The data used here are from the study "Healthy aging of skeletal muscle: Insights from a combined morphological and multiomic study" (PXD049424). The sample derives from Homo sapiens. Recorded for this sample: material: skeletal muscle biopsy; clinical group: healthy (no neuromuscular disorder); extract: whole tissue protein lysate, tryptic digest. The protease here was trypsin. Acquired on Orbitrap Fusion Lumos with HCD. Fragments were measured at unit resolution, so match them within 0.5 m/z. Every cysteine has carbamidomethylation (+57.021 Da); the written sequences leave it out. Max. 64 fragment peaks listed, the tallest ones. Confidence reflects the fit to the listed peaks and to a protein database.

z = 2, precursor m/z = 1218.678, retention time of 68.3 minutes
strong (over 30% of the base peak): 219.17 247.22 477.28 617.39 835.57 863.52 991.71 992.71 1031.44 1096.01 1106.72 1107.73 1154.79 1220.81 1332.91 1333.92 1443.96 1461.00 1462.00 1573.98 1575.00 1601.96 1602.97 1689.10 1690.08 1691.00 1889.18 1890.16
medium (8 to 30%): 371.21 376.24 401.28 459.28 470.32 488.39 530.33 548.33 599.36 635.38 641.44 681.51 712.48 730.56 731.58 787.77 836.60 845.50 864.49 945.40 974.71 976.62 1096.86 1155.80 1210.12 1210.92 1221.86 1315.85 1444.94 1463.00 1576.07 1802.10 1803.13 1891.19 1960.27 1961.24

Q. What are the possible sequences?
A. FVETASIDIQIIDRPGPPQIVK
Estimated confidence: 99%
Alternatives: none found

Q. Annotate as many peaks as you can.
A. 219.17 -> a2, 247.22 -> b2, 376.24 -> b3, 459.28 -> b4-H2O, 470.32 -> y4-NH3, 477.28 -> b4, 530.33 -> b5-H2O, 548.33 -> b5, 617.39 -> b6-H2O, 635.38 -> b6, 681.51 -> y6, 730.56 -> b7-H2O, 731.58 -> b7-H2O M+1, 787.77 -> y14++, 835.57 -> y8, 836.60 -> y8 M+1, 845.50 -> b8-H2O, 863.52 -> b8, 864.49 -> b8 M+1, 945.40 -> y17++, 974.71 -> y9-NH3, 976.62 -> b9, 991.71 -> y9, 992.71 -> y9 M+1, 1031.44 -> y19++, 1096.01 -> y20++ or b20++, 1106.72 -> y10, 1107.73 -> y10 M+1, 1315.85 -> y12-NH3, 1332.91 -> y12, 1333.92 -> y12 M+1, 1443.96 -> y13-NH3, 1444.94 -> y13-NH3 M+1, 1461.00 -> y13, 1462.00 -> y13 M+1, 1573.98 -> y14, 1575.00 -> y14 M+1, 1601.96 -> b14, 1602.97 -> b14 M+1, 1689.10 -> y15, 1690.08 -> y15 M+1, 1802.10 -> y16, 1803.13 -> y16 M+1, 1889.18 -> y17, 1890.16 -> y17 M+1, 1960.27 -> y18, 1961.24 -> y18 M+1